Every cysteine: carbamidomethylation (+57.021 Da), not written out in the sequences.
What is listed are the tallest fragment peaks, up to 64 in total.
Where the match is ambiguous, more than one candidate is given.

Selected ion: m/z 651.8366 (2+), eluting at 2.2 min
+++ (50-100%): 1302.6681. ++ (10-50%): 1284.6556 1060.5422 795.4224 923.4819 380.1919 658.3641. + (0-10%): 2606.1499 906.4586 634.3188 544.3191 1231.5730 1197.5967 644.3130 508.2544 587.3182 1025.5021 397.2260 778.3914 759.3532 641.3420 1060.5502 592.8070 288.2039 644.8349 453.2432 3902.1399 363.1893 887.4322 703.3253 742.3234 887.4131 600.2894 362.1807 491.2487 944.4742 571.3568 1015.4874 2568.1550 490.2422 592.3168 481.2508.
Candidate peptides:
1. ELHQHNQQIR (firm, 99%)
Modifications: none
Molecular formula: C54H87N21O17
Calculated monoisotopic mass: 1301.6589 Da
Error: -0.2 ppm
Bonds covered: 8 of 9
What each peak is: precursor 1302.6681, y8 1060.5422, y6 795.4224, y7 923.4819, b3 380.1919, y5 658.3641, y7-NH3 906.4586, y4 544.3191, b4 508.2544, y9++ 587.3182, y6-NH3 778.3914, b6 759.3532, y5-NH3 641.3420, y2 288.2039, b6-NH3 742.3234, b7 887.4131, b3-H2O 362.1807, b4-H2O 490.2422

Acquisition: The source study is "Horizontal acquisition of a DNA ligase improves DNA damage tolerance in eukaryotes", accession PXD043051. Source organism: Adineta vaga. Sample details: material: whole animal soluble protein extract. Proteins were proteolysed with trypsin. For these measurements the instrument was timsTOF Pro.